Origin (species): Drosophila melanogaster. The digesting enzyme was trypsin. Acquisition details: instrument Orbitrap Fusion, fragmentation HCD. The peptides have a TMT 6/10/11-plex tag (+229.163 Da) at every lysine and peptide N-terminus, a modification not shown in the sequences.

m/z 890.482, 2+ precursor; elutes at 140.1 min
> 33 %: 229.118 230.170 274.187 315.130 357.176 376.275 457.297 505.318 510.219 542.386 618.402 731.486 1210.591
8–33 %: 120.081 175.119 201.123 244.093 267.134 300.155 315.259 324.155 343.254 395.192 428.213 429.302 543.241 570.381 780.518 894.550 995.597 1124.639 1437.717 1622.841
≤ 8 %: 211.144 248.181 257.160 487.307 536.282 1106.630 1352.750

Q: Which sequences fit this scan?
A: INIPIMGFEFDVR
Confidence: 90%

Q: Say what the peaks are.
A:
- 175.119: y1
- 274.187: y2
- 536.282: y4
- 1210.591: y10
- 1437.717: y12
- 343.254: b1
- 457.297: b2
- 570.381: b3
- 780.518: b5
- 257.160: y2-NH3
- 315.259: a1
- 429.302: a2
- 542.386: a3
- 120.081: imm(F)
- 230.170: whole tag

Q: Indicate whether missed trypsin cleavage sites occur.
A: No missed cleavages.

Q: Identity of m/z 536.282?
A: You are looking at y4 at m/z 536.282, which corresponds to the last 4 residues (FDVR), charge 1+.

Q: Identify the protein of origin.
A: LD41958p (Wdfy2, Q9VKW1), residues 338 to 350.